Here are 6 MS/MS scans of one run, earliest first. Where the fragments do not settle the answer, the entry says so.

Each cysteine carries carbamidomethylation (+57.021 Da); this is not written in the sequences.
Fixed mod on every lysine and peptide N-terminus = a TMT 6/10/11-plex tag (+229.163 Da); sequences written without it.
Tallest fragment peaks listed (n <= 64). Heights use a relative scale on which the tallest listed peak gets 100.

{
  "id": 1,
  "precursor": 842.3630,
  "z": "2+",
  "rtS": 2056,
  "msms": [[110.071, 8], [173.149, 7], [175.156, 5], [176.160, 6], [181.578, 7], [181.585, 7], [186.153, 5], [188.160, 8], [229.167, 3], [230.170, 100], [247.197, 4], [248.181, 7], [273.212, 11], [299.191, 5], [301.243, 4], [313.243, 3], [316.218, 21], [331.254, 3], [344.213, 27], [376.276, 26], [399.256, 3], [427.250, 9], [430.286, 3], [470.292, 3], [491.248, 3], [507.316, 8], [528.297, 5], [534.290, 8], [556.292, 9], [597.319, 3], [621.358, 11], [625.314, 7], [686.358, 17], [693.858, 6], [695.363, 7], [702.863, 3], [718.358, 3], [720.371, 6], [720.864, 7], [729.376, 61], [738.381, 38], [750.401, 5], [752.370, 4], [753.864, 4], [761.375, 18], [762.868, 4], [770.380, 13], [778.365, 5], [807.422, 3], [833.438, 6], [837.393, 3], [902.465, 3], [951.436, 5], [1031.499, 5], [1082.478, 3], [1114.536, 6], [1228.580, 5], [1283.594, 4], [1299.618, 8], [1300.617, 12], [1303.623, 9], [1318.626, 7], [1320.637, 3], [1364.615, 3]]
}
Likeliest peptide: NM(+15.99)ES(+79.97)M(+15.99)ENMK [firm, 99%]
Monoisotopic mass: 1682.7121 Da; Precursor error: -0.4 ppm; Intensity explained: 36%; Source protein: tRNA (adenine(58)-N(1))-methyltransferase non-catalytic subunit TRM6 (PF3D7_0912800, Q8I324); Taxon: Plasmodium falciparum; Residues whose order the peaks leave open: E3-M5
Peaks accounted for: 230.17 (cleaved tag); 316.22 (a1); 344.21 (b1); 376.28 (y1); 427.25 (b2-CH4SO); 491.25 (b2); 507.32 (y2); 556.29 (b3-CH4SO); 621.36 (y3); 750.40 (y4); 833.44 (y5-CH4SO)

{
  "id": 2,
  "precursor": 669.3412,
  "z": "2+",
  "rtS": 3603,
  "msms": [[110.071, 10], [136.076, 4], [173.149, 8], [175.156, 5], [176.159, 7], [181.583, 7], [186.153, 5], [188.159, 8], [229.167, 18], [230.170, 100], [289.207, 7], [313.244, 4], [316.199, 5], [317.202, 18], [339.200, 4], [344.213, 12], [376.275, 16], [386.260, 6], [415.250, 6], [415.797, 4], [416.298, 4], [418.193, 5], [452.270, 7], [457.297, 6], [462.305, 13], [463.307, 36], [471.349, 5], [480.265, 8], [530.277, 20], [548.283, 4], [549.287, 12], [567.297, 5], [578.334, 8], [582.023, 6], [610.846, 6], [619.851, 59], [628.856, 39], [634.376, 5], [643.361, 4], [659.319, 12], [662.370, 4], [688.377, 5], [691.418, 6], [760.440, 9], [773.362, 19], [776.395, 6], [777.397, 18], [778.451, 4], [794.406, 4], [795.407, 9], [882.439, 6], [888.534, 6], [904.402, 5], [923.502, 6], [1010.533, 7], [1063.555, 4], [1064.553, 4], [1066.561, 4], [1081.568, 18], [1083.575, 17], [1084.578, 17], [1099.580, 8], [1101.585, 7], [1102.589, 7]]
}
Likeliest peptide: SYS(+79.97)LDSK [firm, 99%]
Monoisotopic mass: 1336.6681 Da; Precursor error: -0.2 ppm; Intensity explained: 37%; Source protein: Basal complex transmembrane protein 1 (PF3D7_0611600, C6KSW1); Taxon: Plasmodium falciparum; Residues whose order the peaks leave open: none
Peaks accounted for: 136.08 (imm. Y); 230.17 (cleaved tag); 289.21 (a1); 317.20 (b1); 376.28 (y1); 452.27 (a2); 463.31 (y2); 480.27 (b2); 549.29 (b3-H3PO4); 578.33 (y3); 662.37 (b4-H3PO4); 691.42 (y4); 760.44 (y5-H3PO4); 777.40 (b5-H3PO4); 923.50 (y6-H3PO4)

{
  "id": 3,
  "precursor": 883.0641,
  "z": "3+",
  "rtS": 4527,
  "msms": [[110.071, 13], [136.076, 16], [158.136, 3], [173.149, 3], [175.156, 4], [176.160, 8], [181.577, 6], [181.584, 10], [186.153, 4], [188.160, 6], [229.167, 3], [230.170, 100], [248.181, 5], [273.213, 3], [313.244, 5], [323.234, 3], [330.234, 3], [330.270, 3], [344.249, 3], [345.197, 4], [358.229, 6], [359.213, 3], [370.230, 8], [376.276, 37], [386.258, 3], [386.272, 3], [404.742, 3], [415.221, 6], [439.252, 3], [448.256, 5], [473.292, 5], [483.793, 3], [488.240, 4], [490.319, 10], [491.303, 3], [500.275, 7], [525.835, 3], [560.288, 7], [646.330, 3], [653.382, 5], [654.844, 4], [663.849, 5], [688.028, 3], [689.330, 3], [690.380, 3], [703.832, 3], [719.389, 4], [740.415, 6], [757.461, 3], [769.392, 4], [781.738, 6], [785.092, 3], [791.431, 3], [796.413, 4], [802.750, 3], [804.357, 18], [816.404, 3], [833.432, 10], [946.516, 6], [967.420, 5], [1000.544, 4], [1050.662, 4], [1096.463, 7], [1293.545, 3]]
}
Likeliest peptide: QSDEDYEM(+15.99)NPSIT(+79.97)S(+79.97)LRK [fair, 80%]; QSDEDYEM(+15.99)NPS(+79.97)ITS(+79.97)LRK [speculative, 10%]; QSDEDYEM(+15.99)NPS(+79.97)IT(+79.97)SLRK [speculative, 5%]
Source protein: Guanylate cyclase alpha (GCalpha, Q8IHY1); Taxon: Plasmodium falciparum
Peaks accounted for under the best match: 136.08 (imm. Y); 230.17 (cleaved tag); 323.23 (y3++); 330.23 (a1); 358.23 (b1); 376.28 (y1); 448.26 (y5-H3PO4++); 488.24 (y5-H2O++); 560.29 (b3); 689.33 (b4); 804.36 (b5); 967.42 (b6); 1096.46 (b7); 1293.55 (b9-CH4SO)

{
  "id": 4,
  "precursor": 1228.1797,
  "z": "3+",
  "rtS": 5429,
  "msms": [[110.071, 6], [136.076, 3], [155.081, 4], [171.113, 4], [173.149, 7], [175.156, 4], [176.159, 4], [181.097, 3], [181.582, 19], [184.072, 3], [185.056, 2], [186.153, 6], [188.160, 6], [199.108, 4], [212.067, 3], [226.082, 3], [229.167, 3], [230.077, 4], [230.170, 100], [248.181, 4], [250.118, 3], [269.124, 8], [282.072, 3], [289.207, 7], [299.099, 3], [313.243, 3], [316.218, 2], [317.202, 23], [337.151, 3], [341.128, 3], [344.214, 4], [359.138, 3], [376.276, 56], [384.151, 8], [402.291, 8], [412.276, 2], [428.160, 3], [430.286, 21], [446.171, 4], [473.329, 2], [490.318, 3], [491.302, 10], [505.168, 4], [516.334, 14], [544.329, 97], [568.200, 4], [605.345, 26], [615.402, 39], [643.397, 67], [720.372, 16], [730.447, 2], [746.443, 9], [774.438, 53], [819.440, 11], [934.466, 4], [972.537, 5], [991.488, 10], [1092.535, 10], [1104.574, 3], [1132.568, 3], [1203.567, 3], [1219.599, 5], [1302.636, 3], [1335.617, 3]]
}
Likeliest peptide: SLNVMPTCSM(+15.99)PGNDS(+79.97)DSNDNETGDVDNDK [tentative, 50%]; SLNVMPTCSM(+15.99)PGNDSDS(+79.97)NDNETGDVDNDK [tentative, 45%]
Source protein: Translocon component PTEX150 (PF3D7_1436300, Q8ILA1); Taxon: Plasmodium falciparum
Peaks accounted for under the best match: 155.08 (internal-PG); 171.11 (internal-PT-CO); 181.10 (internal-PT-H2O); 199.11 (internal-PT); 230.08 (internal-ND); 230.17 (cleaved tag); 269.12 (internal-PGN); 289.21 (a1); 317.20 (b1); 341.13 (internal-PTC-H2O); 359.14 (internal-PTC); 376.28 (y1); 384.15 (internal-PGND); 402.29 (a2); 412.28 (b2-H2O); 430.29 (b2); 446.17 (internal-PTCS); 491.30 (y2); 516.33 (a3); 544.33 (b3); 605.35 (y3); 615.40 (a4); 643.40 (b4); 720.37 (y4); 746.44 (a5); 774.44 (b5); 819.44 (y5); 934.47 (y6); 972.54 (b7); 991.49 (y7); 1092.54 (y8); 1104.57 (a8); 1132.57 (b8); 1203.57 (y9-H2O); 1219.60 (b9); 1302.64 (b10-CH4SO); 1335.62 (y10)

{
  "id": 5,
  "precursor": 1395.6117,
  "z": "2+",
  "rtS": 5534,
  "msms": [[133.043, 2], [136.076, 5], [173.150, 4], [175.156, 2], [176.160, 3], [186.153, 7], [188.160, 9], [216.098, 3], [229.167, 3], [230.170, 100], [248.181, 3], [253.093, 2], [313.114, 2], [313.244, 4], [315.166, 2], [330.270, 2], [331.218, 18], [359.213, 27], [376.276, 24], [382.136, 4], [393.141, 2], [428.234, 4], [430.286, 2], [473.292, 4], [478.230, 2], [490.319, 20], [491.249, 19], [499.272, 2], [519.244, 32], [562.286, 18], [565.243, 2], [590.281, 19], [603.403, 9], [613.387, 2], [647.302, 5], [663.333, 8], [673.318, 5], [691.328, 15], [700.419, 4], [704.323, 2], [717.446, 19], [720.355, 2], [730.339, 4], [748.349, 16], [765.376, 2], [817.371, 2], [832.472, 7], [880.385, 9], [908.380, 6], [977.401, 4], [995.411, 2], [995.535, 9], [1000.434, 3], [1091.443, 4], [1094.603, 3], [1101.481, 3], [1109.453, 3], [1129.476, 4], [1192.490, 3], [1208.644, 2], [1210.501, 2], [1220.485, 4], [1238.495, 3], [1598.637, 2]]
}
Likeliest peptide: ECATGCSNEYT(+79.97)NVYDNLNK [good, 85%]; ECATGCSNEY(+79.97)TNVYDNLNK [speculative, 15%]
Monoisotopic mass: 2789.2080 Da; Precursor error: +0.3 ppm; Intensity explained: 83%; Source protein: Mannose-6-phosphate isomerase, putative (PF3D7_0801800, Q8IAL6); Taxon: Plasmodium falciparum; Residues whose order the peaks leave open: Y10-T11
Peaks accounted for under the best match: 133.04 (imm. C(cam)); 136.08 (imm. Y); 230.17 (cleaved tag); 331.22 (a1); 359.21 (b1); 376.28 (y1); 393.14 (internal-YDN); 473.29 (y2-NH3); 490.32 (y2); 491.25 (a2); 519.24 (b2); 562.29 (a3); 590.28 (b3); 603.40 (y3); 663.33 (a4); 673.32 (b4-H2O); 691.33 (b4); 700.42 (y4-NH3); 717.45 (y4); 720.36 (a5); 730.34 (b5-H2O); 748.35 (b5); 832.47 (y5); 880.39 (a6); 908.38 (b6); 977.40 (b7-H2O); 995.41 (b7); 995.54 (y6); 1091.44 (b8-H2O); 1094.60 (y7); 1109.45 (b8); 1208.64 (y8); 1210.50 (a9); 1220.49 (b9-H2O); 1238.50 (b9); 1598.64 (b12-H3PO4)

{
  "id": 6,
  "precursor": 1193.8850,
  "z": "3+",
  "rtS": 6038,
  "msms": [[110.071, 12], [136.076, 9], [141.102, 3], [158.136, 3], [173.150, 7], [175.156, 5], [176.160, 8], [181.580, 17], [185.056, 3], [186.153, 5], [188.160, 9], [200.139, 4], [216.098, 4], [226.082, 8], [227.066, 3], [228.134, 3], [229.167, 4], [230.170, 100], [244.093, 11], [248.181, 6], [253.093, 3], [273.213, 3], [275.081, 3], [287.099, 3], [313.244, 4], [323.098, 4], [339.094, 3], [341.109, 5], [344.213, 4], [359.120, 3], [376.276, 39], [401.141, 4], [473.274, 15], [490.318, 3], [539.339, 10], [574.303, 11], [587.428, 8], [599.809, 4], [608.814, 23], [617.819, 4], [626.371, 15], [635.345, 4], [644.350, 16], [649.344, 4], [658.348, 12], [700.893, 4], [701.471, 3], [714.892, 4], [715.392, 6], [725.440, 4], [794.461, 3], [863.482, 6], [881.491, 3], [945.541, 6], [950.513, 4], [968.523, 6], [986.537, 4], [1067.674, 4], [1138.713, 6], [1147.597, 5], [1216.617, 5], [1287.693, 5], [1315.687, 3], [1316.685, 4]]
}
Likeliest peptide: KNEDSDS(+79.97)VILCNEDENISSS(+79.97)VSYK [fair, 65%]; KNEDSDS(+79.97)VILCNEDENISS(+79.97)SVSYK [speculative, 25%]; KNEDSDS(+79.97)VILCNEDENIS(+79.97)SSVSYK [speculative, 10%]
Source protein: Ubiquitin carboxyl-terminal hydrolase, putative (PF3D7_0726500, Q8IBJ1); Taxon: Plasmodium falciparum
Peaks accounted for under the best match: 136.08 (imm. Y); 230.17 (cleaved tag); 341.11 (internal-NED-H2O); 359.12 (internal-NED); 376.28 (y1); 473.27 (b4++); 539.34 (y2); 574.30 (b6++); 587.43 (b1); 608.81 (b7-H3PO4++); 626.37 (y3); 658.35 (b8-H3PO4++); 701.47 (b2); 714.89 (b9-H3PO4++); 715.39 (b9-H3PO4++ isotope); 725.44 (y4); 794.46 (y5-H3PO4); 881.49 (y6-H3PO4); 945.54 (b4); 968.52 (y7-H3PO4); 1147.60 (b6); 1216.62 (b7-H3PO4); 1315.69 (b8-H3PO4); 1316.69 (b8-H3PO4 isotope)

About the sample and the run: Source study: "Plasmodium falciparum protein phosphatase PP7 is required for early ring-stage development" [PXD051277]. Species of origin: Plasmodium falciparum 3D7. The sample: strain: 3D7 DiCre PP7-HA:loxP; material: schizonts (saponin-lysed parasite pellet); medium: RPMI 1640 with Albumax II in human erythrocytes; extract: SMOAC phosphopeptide enrichment, basic reversed-phase fractionation; tmt channels: vehicle (DMSO) vs rapamycin-induced PP7 disruption, 5 each; fraction: fraction 4. Protease used: trypsin. Tandem mass spectra were obtained on Orbitrap Eclipse by means of HCD fragmentation.